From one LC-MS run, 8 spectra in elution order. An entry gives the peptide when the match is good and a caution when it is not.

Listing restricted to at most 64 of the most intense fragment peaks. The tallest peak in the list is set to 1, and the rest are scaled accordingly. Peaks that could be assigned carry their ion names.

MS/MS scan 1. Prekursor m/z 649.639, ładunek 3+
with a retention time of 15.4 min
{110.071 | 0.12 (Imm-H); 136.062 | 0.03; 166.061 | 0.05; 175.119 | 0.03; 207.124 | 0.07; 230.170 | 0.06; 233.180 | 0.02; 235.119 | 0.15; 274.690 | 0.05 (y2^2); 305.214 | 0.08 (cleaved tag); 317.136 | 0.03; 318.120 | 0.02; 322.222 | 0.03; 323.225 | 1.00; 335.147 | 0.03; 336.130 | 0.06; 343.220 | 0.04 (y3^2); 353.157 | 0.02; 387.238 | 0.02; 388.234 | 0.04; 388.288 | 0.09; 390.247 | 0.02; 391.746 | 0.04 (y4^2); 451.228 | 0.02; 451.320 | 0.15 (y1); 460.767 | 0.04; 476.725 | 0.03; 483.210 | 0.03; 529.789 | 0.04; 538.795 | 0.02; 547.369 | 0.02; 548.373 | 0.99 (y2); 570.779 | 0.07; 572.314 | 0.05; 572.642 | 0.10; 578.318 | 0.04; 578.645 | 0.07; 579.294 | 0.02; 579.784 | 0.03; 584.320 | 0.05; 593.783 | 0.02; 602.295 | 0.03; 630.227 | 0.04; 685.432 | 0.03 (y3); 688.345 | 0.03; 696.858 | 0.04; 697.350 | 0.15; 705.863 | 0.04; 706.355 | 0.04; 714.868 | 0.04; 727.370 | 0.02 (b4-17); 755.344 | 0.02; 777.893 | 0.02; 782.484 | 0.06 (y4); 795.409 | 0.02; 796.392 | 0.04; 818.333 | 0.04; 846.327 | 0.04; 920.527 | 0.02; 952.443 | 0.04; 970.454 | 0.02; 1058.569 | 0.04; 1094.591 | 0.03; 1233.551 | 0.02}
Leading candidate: (+304.21)-QSHSS(+79.97)SS(+79.97)PHPK(+304.21)
ID confidence: 35%
Could also be: (+304.21)-QSHSSS(+79.97)S(+79.97)PHPK(+304.21) (30%); (+304.21)-QSHSS(+79.97)S(+79.97)SPHPK(+304.21) (10%); other (25%)
The fragments leave the site open.
Precursor neutral mass: 1945.895 Da

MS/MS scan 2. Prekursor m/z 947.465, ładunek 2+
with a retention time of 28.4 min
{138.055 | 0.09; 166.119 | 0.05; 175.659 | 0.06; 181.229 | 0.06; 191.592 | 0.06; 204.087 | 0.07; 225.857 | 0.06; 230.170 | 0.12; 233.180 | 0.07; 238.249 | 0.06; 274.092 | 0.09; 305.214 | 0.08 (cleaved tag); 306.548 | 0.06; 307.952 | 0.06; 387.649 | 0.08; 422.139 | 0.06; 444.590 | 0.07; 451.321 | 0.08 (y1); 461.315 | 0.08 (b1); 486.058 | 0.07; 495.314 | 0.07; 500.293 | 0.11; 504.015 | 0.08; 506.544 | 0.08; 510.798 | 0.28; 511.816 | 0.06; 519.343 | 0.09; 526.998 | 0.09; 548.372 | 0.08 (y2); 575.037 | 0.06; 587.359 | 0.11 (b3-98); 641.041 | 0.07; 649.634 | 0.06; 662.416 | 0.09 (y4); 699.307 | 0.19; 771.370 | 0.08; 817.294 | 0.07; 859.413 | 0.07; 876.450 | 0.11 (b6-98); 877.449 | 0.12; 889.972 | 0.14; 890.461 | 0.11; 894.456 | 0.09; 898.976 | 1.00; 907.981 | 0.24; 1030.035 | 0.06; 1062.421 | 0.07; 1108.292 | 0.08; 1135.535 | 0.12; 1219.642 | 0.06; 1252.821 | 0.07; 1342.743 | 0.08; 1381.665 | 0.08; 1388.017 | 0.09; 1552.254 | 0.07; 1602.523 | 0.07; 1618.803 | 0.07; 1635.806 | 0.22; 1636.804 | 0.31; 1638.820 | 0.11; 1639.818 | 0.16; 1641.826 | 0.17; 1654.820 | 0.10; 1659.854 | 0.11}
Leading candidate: (+304.21)-RGS(+79.97)SSDEEGGPK(+304.21)
ID confidence: 50%
Could also be: (+304.21)-RGSSS(+79.97)DEEGGPK(+304.21) (25%); (+304.21)-RGSS(+79.97)SDEEGGPK(+304.21) (15%)
The fragments leave the site open.
Taxon: Homo sapiens | Precursor neutral mass: 1892.915 Da

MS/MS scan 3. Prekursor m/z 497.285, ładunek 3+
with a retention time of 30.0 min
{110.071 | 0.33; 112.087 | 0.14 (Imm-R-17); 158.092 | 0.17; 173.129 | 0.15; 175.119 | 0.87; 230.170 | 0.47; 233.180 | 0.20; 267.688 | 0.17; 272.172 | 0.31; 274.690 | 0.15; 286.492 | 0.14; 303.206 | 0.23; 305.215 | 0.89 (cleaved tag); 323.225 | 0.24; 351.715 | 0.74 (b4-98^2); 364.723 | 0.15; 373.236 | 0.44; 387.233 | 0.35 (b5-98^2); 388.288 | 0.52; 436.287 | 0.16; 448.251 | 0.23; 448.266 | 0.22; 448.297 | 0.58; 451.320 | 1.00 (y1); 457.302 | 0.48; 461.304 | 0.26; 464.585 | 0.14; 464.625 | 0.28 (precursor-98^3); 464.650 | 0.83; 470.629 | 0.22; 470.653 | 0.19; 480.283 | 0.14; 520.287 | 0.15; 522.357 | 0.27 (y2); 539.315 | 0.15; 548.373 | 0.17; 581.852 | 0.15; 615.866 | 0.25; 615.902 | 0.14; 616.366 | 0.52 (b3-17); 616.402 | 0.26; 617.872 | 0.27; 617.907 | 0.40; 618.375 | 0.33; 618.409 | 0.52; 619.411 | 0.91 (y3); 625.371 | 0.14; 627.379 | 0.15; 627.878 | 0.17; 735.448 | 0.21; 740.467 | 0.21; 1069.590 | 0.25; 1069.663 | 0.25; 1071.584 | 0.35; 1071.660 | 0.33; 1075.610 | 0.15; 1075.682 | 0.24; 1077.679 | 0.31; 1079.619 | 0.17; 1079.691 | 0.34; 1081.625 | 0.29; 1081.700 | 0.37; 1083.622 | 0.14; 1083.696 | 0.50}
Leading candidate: (+304.21)-RTAS(+79.97)APAK(+304.21)
ID confidence: 95%
PTMs: a TMTpro tag on the N-terminus, phosphorylation on S4 and a TMTpro tag on K8 | Share of listed intensity explained: 25% | Backbone bonds with an ion: 3 of 7 | Taxon: Homo sapiens | Precursor neutral mass: 1488.833 Da

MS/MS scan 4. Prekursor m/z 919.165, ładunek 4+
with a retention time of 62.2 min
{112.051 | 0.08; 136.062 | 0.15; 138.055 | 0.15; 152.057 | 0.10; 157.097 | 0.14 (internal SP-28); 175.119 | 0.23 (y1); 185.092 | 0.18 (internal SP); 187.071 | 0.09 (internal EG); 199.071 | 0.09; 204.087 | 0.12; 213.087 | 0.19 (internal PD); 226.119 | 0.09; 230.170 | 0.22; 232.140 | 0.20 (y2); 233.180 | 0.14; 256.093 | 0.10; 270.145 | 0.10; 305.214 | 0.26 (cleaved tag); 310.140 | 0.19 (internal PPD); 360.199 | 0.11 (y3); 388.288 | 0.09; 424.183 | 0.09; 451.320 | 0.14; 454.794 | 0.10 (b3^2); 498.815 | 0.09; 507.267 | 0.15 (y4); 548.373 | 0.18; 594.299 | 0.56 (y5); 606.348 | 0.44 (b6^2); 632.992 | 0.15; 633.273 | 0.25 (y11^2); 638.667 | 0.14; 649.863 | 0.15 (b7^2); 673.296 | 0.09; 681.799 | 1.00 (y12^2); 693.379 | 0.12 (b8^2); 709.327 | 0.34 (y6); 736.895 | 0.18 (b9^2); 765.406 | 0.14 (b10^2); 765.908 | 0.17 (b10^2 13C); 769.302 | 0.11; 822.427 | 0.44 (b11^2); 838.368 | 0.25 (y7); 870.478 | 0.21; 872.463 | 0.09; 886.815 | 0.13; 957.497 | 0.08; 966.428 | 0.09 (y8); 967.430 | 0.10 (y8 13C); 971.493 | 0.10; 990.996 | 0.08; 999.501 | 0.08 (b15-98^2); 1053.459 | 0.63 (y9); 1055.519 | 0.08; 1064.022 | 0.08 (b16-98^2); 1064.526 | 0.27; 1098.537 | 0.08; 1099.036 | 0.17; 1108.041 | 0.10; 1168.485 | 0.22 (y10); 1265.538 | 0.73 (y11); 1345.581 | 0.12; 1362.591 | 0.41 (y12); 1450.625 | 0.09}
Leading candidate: (+304.21)-NK(+304.21)GTSDSSSGNVS(+79.97)EGESPPDSQEDSFQGR
ID confidence: 85%
Could also be: (+304.21)-NK(+304.21)GTSDSSSGNVSEGES(+79.97)PPDSQEDSFQGR (15%)
The fragments leave the site open.
PTMs: a TMTpro tag on the N-terminus, a TMTpro tag on K2 and phosphorylation on S13 | Share of listed intensity explained: 67% | Backbone bonds with an ion: 19 of 28 | Taxon: Homo sapiens | Precursor neutral mass: 3672.631 Da

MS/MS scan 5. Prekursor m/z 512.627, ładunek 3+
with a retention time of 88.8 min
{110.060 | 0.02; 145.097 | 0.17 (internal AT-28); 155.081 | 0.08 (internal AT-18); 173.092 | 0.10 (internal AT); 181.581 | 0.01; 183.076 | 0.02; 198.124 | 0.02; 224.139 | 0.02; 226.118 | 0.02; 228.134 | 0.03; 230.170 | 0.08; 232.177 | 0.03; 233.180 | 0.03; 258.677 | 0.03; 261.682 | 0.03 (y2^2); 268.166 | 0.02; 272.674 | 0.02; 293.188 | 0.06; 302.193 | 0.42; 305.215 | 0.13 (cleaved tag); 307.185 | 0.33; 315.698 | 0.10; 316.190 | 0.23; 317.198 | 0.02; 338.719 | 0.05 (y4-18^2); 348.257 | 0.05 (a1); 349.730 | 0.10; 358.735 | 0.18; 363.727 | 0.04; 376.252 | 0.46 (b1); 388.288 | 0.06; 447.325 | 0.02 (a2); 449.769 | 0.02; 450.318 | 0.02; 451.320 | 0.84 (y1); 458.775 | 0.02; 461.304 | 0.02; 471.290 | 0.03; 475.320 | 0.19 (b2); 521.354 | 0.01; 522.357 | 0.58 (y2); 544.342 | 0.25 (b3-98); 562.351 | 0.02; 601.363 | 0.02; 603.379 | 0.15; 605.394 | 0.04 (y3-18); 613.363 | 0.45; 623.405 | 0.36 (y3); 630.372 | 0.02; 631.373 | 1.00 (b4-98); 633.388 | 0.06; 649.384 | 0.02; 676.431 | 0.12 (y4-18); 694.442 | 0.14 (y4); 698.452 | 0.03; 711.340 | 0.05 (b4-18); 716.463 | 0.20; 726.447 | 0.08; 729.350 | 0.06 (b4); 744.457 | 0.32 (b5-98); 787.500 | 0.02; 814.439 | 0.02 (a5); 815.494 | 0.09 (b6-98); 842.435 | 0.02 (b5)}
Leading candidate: (+304.21)-AVS(+79.97)SLATAK(+304.21)
ID confidence: 70%
Could also be: (+304.21)-AVSS(+79.97)LATAK(+304.21) (25%)
The fragments leave the site open.
Taxon: Homo sapiens | Precursor neutral mass: 1534.859 Da

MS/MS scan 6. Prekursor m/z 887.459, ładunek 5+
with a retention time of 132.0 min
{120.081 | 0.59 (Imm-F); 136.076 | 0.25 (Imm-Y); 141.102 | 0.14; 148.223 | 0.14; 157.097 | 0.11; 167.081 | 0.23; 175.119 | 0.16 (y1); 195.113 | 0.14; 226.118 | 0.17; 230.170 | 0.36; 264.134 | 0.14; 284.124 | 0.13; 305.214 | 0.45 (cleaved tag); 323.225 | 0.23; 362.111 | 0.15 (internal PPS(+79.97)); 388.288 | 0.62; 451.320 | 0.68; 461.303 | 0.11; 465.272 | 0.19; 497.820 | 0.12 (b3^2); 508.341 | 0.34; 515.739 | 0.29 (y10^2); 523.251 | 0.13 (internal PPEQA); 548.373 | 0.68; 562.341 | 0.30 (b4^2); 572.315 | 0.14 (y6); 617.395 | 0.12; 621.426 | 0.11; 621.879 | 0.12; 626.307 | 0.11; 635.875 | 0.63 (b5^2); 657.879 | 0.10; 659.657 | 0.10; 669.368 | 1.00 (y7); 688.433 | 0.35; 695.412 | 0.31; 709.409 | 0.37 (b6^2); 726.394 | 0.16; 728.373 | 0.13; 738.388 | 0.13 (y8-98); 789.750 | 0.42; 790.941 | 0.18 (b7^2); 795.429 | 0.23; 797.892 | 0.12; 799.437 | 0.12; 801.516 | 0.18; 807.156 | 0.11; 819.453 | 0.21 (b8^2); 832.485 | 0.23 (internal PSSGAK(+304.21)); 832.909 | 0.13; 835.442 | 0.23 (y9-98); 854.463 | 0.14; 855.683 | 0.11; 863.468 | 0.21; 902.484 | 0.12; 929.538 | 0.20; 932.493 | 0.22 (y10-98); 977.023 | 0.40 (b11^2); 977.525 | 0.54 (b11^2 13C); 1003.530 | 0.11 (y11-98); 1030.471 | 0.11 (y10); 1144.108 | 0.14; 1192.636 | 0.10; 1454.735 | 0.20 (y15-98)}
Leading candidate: (+304.21)-AK(+304.21)WEFFYGSLDPPSSGAK(+304.21)PPEQAPPS(+79.97)PPGVGSR
ID confidence: 90%
PTMs: a TMTpro tag on the N-terminus, a TMTpro tag on K2, a TMTpro tag on K18 and phosphorylation on S26 | Share of listed intensity explained: 46% | Backbone bonds with an ion: 11 of 32 | Taxon: Homo sapiens | Precursor neutral mass: 4432.259 Da

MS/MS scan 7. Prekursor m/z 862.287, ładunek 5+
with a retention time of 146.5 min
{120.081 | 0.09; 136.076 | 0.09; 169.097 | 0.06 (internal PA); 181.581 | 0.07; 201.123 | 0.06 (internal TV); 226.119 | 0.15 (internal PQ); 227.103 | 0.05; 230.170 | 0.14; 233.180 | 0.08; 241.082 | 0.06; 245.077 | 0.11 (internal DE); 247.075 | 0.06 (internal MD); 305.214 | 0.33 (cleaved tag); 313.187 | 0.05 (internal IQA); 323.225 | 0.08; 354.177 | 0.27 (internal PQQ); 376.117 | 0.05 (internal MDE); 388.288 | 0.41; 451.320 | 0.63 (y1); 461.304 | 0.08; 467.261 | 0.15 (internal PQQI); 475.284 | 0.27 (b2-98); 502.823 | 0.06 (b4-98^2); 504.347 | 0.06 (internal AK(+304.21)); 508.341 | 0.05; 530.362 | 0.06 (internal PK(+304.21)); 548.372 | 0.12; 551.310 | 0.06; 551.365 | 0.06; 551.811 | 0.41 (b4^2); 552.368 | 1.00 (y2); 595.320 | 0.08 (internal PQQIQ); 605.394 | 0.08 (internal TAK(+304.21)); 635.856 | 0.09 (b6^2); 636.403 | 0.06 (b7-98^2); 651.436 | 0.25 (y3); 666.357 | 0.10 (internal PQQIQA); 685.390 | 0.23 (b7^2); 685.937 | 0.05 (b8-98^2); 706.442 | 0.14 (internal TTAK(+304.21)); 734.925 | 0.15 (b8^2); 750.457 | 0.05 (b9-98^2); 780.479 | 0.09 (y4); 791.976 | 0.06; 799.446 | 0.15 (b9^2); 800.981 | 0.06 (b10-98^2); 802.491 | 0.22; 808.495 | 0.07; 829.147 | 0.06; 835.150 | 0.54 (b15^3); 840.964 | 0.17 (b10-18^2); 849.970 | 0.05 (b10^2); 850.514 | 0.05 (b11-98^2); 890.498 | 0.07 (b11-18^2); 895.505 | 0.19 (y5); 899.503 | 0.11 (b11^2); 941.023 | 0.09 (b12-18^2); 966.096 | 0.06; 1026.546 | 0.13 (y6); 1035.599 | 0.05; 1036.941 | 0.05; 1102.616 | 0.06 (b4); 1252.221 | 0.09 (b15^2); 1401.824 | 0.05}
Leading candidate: (+304.21)-TS(+79.97)PK(+304.21)PAVVETVTTAK(+304.21)PQQIQALMDEVTK(+304.21)
ID confidence: 85%
Could also be: (+304.21)-T(+79.97)SPK(+304.21)PAVVETVTTAK(+304.21)PQQIQALMDEVTK(+304.21) (15%)
The fragments leave the site open.
PTMs: a TMTpro tag on the N-terminus, phosphorylation on S2, a TMTpro tag on K4, a TMTpro tag on K15 and a TMTpro tag on K28 | Share of listed intensity explained: 77% | Backbone bonds with an ion: 14 of 27 | Taxon: Homo sapiens | Precursor neutral mass: 4306.399 Da

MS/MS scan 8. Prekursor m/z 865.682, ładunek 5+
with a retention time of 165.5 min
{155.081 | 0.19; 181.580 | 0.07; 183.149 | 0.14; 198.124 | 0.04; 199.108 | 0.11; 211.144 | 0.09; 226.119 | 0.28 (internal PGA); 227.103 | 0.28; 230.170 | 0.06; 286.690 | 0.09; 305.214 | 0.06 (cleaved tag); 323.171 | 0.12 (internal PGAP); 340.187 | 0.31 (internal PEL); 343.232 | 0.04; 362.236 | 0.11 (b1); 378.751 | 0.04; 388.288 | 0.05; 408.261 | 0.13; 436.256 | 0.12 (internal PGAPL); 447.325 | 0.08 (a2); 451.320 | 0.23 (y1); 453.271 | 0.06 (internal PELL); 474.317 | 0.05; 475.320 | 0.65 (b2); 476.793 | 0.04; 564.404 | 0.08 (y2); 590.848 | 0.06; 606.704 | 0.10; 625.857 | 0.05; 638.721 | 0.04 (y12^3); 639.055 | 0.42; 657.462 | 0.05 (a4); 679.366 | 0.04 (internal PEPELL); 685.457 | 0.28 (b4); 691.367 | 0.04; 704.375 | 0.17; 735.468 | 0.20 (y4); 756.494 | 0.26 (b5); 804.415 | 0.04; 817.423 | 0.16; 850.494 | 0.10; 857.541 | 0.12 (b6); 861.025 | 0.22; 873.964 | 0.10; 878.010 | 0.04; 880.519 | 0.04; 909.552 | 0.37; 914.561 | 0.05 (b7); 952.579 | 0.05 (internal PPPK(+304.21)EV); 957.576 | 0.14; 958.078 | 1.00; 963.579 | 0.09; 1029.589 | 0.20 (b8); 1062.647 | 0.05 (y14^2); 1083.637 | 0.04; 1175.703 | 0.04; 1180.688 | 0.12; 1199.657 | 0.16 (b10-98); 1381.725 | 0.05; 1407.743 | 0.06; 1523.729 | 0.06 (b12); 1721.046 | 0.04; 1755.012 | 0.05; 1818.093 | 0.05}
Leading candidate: (+304.21)-GIPLATGDTS(+79.97)PEPELLPGAPLPPPK(+304.21)EVINGNIK(+304.21)
ID confidence: 75%
Could also be: (+304.21)-GIPLATGDT(+79.97)SPEPELLPGAPLPPPK(+304.21)EVINGNIK(+304.21) (15%)
The fragments leave the site open.
Taxon: Homo sapiens | Precursor neutral mass: 4323.374 Da

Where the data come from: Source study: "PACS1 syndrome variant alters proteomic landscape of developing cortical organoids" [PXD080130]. organism=Homo sapiens. The sample: material: cortical organoids. The peptides come from proteins digested with trypsin. Instrument: Orbitrap Fusion Lumos, HCD.